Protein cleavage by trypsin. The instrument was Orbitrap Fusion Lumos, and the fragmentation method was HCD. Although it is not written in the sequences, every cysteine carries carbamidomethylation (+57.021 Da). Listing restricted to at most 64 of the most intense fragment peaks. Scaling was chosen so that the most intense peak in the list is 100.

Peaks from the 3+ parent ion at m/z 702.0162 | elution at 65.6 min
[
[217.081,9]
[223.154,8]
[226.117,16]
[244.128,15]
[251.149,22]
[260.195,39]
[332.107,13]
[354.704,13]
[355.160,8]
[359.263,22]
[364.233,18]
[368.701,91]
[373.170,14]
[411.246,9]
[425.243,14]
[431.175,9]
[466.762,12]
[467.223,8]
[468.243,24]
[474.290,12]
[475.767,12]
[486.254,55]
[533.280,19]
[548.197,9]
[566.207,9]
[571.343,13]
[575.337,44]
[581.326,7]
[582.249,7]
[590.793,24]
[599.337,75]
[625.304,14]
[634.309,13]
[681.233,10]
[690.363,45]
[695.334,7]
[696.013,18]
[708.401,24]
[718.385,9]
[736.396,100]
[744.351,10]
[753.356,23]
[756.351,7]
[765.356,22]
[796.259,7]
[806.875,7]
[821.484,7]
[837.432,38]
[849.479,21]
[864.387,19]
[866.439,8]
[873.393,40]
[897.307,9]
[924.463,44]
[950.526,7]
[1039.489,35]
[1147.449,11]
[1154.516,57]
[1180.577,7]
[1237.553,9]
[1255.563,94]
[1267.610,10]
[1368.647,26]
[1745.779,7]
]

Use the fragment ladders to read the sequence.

With a charge of 3+, the precursor at m/z 702.0162 amounts to 2103.027 Da as a neutral molecule.

The y series goes from the C-terminus, and its starting value is water plus a proton (19.018):
y2 260.195: +241.177 = a gap consistent with K + L/I
y3 359.263: +99.068 = V
y4 474.290: +115.027 = D
y5 575.337: +101.047 = T
y6 690.363: +115.026 = D
y7 837.432: +147.069 = F
y8 924.463: +87.031 = S
y9 1039.489: +115.026 = D
y10 1154.516: +115.027 = D
y11 1255.563: +101.047 = T
y12 1368.647: +113.084 = L/I
Beyond the last y ion, up to the whole peptide (MH+): 735.39 = residues left unassigned

b series from the N-terminal end, starting value H+ (1.007):
b? 373.170: +372.163 = perhaps W + W
b? 486.254: +113.084 = L/I
b? 599.337: +113.083 = L/I
b? 736.396: +137.059 = H
b? 849.479: +113.083 = L/I
b? 950.526: +101.047 = T
b? 1180.577: +230.051 = perhaps D + D
b? 1267.610: +87.033 = S
b? 1745.779: +478.169 = residues left unassigned
Spacing between the final b ion and MH+ minus water: 340.24 = residues left unassigned

From these steps alone: <372.163>LLHLTDDSFDTDV<241.177>. Any L could be I.

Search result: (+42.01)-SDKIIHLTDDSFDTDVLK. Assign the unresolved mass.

372.163 Da is (+42.01)-SDK, whose residues add up to 372.164.
241.177 Da is LK, whose residues add up to 241.179.
The peptide's calculated mass is 2103.037 Da.

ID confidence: very high, 99%
Peak annotations:
217.081 → a2
223.154 → int IH-CO
244.128 → int DK
251.149 → int IH
260.195 → y2
332.107 → int TDD
355.160 → b3-H2O
359.263 → y3
364.233 → int IIH
368.701 → b6²⁺
373.170 → b3
425.243 → b7²⁺
431.175 → int DTDV
466.762 → b8-H2O²⁺
467.223 → int HLTD
468.243 → b4-H2O
474.290 → y4
475.767 → b8²⁺
486.254 → b4
533.280 → b9²⁺
571.343 → a5
575.337 → y5
581.326 → b5-H2O
590.793 → b10²⁺
599.337 → b5
625.304 → b11-H2O²⁺
634.309 → b11²⁺
690.363 → y6
696.013 → prec-H2O³⁺
708.401 → a6
718.385 → b6-H2O
736.396 → b6
744.351 → y13-H2O²⁺
753.356 → y13²⁺
756.351 → b13-H2O²⁺
765.356 → b13²⁺
806.875 → b14-H2O²⁺
821.484 → a7
837.432 → y7
849.479 → b7
864.387 → b15-H2O²⁺
866.439 → y15²⁺
873.393 → b15²⁺
924.463 → y8
950.526 → b8
1039.489 → y9
1154.516 → y10
1180.577 → b10
1237.553 → y11-H2O
1255.563 → y11
1267.610 → b11
1368.647 → y12
1745.779 → b15